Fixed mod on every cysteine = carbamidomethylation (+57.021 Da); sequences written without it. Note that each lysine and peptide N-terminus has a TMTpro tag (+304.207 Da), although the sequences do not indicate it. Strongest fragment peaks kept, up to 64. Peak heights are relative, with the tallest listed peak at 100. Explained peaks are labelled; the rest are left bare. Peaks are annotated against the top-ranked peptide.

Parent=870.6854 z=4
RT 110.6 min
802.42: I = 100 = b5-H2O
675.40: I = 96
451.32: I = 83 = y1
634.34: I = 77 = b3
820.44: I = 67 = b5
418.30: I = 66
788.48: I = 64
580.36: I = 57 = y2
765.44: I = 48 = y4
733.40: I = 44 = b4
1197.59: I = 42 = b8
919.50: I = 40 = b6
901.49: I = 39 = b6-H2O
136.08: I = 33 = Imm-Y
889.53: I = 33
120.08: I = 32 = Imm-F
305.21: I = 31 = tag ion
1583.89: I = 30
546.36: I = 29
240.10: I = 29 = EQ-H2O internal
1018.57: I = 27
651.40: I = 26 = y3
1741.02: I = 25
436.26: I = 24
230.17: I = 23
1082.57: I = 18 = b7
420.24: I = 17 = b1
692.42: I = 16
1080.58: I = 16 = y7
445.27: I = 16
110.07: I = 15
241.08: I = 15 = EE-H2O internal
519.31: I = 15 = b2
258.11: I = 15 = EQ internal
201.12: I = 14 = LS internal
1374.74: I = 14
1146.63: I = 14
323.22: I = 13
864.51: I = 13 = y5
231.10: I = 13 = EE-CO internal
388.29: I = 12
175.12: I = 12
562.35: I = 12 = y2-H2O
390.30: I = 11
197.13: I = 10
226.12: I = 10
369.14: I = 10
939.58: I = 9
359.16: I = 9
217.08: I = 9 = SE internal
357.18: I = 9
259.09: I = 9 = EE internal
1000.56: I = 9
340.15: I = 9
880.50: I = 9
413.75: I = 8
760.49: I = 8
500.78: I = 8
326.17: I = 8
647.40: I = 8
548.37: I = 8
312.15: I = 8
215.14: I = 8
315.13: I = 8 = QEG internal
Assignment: DVDVSVYDFEEEQQEGLLSEVNAEK (prob. 0.99)
Mods: only the fixed ones | Chemical formula: C139[13C]14H237N31[15N]4O56 | Precursor mass error: +0.0 ppm | Intensity explained: 57% | Bond coverage: 14 of 24 | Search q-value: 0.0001 | Source protein: Transcriptional repressor CTCF (Ctcf, Q61164) | Precursor neutral mass: 3478.712 Da | Order not fixed by the main ion series: F9-L18, S19-E20

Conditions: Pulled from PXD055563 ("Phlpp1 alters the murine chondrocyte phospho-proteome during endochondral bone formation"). The sample was obtained from Mus musculus. Sample conditions: material: chondrocytes; extract: total protein (unenriched); fraction: 10. Cleaved with trypsin. Tandem mass spectra were obtained on Orbitrap Fusion Lumos.